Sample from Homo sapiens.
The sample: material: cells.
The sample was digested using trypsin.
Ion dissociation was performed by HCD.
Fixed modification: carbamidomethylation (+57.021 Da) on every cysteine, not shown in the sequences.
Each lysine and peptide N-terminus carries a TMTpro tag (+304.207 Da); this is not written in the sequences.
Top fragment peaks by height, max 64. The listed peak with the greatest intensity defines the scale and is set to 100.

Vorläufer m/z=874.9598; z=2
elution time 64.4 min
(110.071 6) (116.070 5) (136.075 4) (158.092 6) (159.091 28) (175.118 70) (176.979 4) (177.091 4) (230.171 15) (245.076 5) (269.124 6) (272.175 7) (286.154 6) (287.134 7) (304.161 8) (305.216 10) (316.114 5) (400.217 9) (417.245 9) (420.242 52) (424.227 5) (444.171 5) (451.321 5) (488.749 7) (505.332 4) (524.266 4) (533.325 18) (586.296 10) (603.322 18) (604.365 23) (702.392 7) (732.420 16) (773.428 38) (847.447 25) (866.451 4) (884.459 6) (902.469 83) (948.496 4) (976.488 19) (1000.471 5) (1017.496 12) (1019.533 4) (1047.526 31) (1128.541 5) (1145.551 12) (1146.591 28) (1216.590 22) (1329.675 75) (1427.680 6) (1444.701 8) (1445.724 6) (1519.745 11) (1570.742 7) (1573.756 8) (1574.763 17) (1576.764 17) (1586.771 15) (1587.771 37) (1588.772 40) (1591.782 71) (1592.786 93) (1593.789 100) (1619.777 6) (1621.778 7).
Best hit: DLAQDEAVWLER
Estimated confidence: 99%
Modifications: only the fixed ones; Formula: C71[13C]7H122N18[15N]2O25; Monoisotopic mass: 1747.9066 Da; Precursor mass error: -0.9 ppm; Cleavages seen: 11 of 11; Protein match: DNA-3-methyladenine glycosylase (MPG, P29372); Location: 235-246; Observed mass: 1747.905 Da; Order not shown by the fragments: none
Ion assignments: 902.47 [y7+]; 1329.68 [y11+]; 175.12 [y1+]; 420.24 [b1+]; 773.43 [y6+]; 1047.53 [b7+]; 159.09 [imm(W)]; 1146.59 [b8+]; 847.45 [b5+]; 604.37 [b3+]; 1216.59 [y10+]; 976.49 [b6+]; 603.32 [y4+]; 533.33 [b2+]; 732.42 [b4+]; 1017.50 [y8+]; 1145.55 [y9+]; 586.30 [y4-NH3+]; 305.22 [tag ion]; 400.22 [y3-NH3+]; 417.25 [y3+]; 304.16 [y2+]; 702.39 [y5+]; 287.13 [y2-NH3+]; 158.09 [y1-NH3+]; 884.46 [y7-H2O+]; 286.15 [y2-H2O+]; 245.08 [int DE]; 316.11 [int DEA]; 1000.47 [y8-NH3+]; 444.17 [int AQDE]; 505.33 [a2+]; 948.50 [a6+]; 866.45 [precursor-NH3++]; 1019.53 [a7+]